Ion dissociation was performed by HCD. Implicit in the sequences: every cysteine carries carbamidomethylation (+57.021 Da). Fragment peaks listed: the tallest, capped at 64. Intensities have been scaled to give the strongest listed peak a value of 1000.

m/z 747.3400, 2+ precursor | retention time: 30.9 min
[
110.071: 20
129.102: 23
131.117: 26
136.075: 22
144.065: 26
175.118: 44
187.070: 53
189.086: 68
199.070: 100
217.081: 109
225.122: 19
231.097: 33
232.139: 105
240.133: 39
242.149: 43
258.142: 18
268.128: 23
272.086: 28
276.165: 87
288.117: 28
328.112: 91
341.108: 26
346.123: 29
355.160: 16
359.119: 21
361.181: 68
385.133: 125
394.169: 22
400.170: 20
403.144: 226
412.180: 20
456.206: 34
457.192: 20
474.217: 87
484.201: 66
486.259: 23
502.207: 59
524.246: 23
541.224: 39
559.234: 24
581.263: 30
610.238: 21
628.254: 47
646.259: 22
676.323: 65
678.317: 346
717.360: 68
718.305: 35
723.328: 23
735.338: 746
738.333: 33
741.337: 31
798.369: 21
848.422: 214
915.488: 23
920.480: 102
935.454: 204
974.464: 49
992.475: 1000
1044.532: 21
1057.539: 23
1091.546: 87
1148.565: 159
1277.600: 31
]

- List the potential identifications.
  DTEGVGSLGPGYEGR
Confidence: high

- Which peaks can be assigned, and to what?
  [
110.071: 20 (none)
129.102: 23 (none)
131.117: 26 (none)
136.075: 22 (immonium Y)
144.065: 26 (none)
175.118: 44 (y1)
187.070: 53 (int(EG))
189.086: 68 (a2)
199.070: 100 (b2-H2O)
217.081: 109 (b2)
225.122: 19 (none)
231.097: 33 (int(TE))
232.139: 105 (y2)
240.133: 39 (int(GSL-H2O))
242.149: 43 (none)
258.142: 18 (int(GSL))
268.128: 23 (none)
272.086: 28 (none)
276.165: 87 (none)
288.117: 28 (int(TEG))
328.112: 91 (b3-H2O)
341.108: 26 (none)
346.123: 29 (b3)
355.160: 16 (none)
359.119: 21 (none)
361.181: 68 (y3)
385.133: 125 (b4-H2O)
394.169: 22 (none)
400.170: 20 (none)
403.144: 226 (b4)
412.180: 20 (none)
456.206: 34 (none)
457.192: 20 (none)
474.217: 87 (a5)
484.201: 66 (b5-H2O)
486.259: 23 (none)
502.207: 59 (b5)
524.246: 23 (y4)
541.224: 39 (b6-H2O)
559.234: 24 (b6)
581.263: 30 (y5)
610.238: 21 (none)
628.254: 47 (b7-H2O)
646.259: 22 (b7)
676.323: 65 (none)
678.317: 346 (y6)
717.360: 68 (none)
718.305: 35 (y7-NH3)
723.328: 23 (none)
735.338: 746 (y7)
738.333: 33 (precursor-H2O²⁺)
741.337: 31 (b8-H2O)
798.369: 21 (none)
848.422: 214 (y8)
915.488: 23 (none)
920.480: 102 (none)
935.454: 204 (y9)
974.464: 49 (y10-H2O)
992.475: 1000 (y10)
1044.532: 21 (none)
1057.539: 23 (none)
1091.546: 87 (y11)
1148.565: 159 (y12)
1277.600: 31 (y13)
]

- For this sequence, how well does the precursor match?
  The deviation from the calculated m/z of 747.3470 is -9.3 ppm.

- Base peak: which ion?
  The peak at m/z 992.475 is y10: the last 10 residues (GSLGPGYEGR), charge 1+.